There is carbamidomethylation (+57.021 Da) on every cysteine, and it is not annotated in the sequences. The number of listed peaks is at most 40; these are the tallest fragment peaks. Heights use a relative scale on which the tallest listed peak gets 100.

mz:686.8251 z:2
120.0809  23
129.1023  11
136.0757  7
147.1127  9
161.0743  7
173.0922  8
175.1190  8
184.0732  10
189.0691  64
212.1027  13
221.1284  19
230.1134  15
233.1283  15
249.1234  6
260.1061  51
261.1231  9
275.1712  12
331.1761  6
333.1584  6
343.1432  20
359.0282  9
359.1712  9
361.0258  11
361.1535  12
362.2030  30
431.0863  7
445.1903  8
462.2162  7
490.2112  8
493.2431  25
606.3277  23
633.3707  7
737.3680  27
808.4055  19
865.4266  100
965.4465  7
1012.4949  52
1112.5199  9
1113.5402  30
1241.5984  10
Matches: {"MGATFGAMLMSGAK": "99%"}
Elemental formula: C58H97N15O17S3
Matched intensity: 82%
Bonds covered: 12 of 13
Protein match: Thiamine thiazole synthase (A0A0F7SY35)
Protein positions: 314-327
Organism: Phaffia rhodozyma
Matched peaks: y9 865.4266 | b2 189.0691 | y10 1012.4949 | b3 260.1061 | y4 362.2030 | y11 1113.5402 | y7 737.3680 | y5 493.2431 | y6 606.3277 | imm. F 120.0809 | b4-H2O 343.1432 | y8 808.4055 | TF-CO internal 221.1284 | GAT internal 230.1134 | GAT-H2O internal 212.1027 | b4 361.1535 | y3 275.1712 | y1-H2O 129.1023 | y13 1241.5984 | y1 147.1127 | AT internal 173.0922 | b5-H2O 490.2112 | a2 161.0743 | TF internal 249.1234 | a4 333.1584

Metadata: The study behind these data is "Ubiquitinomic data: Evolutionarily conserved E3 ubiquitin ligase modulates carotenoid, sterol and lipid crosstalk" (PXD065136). The specimen is from Phaffia rhodozyma. Experimental condition: strain: CBS 6938; material: cells; time: 12 h culture; extract: K-ε-GG ubiquitin remnant peptide enrichment. Digestion was done with trypsin. Instrument = Q Exactive HF-X; fragmentation = HCD.